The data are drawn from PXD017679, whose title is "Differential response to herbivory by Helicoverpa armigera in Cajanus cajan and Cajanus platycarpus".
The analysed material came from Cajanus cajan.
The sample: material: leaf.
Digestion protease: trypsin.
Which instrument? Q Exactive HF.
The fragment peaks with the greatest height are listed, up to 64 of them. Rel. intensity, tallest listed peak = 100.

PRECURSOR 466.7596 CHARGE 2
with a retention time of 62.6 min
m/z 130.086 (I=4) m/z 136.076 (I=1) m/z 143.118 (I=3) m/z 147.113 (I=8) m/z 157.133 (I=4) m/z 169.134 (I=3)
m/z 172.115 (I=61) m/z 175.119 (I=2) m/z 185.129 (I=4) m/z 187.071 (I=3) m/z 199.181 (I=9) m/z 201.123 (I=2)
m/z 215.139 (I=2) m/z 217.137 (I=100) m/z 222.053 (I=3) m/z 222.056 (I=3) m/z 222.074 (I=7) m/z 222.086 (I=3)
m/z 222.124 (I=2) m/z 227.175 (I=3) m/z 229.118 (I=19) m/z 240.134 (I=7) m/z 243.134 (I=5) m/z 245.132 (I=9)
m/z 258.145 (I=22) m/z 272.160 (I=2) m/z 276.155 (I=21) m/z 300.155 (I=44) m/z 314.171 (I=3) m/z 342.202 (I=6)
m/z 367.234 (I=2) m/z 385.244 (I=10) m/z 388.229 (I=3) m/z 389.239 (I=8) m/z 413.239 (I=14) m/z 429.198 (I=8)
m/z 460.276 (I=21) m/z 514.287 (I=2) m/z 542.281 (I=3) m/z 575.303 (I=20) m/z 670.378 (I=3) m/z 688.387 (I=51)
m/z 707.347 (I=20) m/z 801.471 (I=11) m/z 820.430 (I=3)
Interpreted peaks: 217.137: a2, 688.387: y6, 300.155: int. IDA, 258.145: y2-H2O, 276.155: y2, 460.276: y4, 575.303: y5, 229.118: int. ID, 413.239: int. IIDA, 801.471: y7, 199.181: int. II-CO, 245.132: b2, 389.239: y3, 429.198: int. DAIE, 147.113: y1, 342.202: int. IID, 243.134: int. IE, 130.086: y1-NH3, 157.133: int. AI-CO, 185.129: int. AI, 187.071: int. DA, 227.175: int. II, 670.378: y6-H2O, 314.171: int. AIE, 201.123: int. ID-CO, 215.139: int. IE-CO
Likeliest peptide: MIIDAIEK
Reliability: very high, 99%
Also possible: n/a
Modifications: none
Share of listed intensity explained: 74%
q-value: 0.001
Observed mass: 931.505 Da